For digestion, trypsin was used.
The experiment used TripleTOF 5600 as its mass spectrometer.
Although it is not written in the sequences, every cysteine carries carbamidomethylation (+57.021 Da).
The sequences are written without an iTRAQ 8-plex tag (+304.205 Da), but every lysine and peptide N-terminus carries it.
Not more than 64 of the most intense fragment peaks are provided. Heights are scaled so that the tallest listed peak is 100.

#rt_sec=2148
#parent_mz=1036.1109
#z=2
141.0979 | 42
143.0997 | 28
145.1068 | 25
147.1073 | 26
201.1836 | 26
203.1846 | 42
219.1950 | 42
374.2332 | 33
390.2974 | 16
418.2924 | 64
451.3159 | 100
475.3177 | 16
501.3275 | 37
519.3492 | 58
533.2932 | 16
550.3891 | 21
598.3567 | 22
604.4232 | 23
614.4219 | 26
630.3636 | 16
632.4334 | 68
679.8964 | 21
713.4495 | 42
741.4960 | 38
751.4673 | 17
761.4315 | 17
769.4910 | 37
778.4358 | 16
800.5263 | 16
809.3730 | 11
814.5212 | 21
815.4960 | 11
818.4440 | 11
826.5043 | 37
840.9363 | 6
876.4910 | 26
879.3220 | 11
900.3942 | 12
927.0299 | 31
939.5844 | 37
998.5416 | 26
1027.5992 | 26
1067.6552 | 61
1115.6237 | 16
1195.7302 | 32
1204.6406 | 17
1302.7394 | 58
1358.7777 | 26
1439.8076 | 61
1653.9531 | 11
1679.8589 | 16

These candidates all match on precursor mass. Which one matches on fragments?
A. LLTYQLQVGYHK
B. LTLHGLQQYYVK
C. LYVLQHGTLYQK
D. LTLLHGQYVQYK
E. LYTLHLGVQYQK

LTLHGLQQYYVK, labeled B.

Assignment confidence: 0.99
Identified fragments: 390.2974 a1 | 418.2924 b1 | 451.3159 y1 | 501.3275 b2-H2O | 519.3492 b2 | 550.3891 y2 | 598.3567 b8^2 | 604.4232 a3 | 614.4219 b3-H2O | 632.4334 b3 | 679.8964 b9^2 | 713.4495 y3 | 741.4960 a4 | 751.4673 b4-H2O | 761.4315 b10^2 | 769.4910 b4 | 826.5043 b5 | 939.5844 b6 | 1027.5992 precursor-NH3^2 | 1067.6552 b7 | 1115.6237 y6-NH3 | 1195.7302 b8 | 1302.7394 y8 | 1358.7777 b9 | 1439.8076 y9 | 1653.9531 y11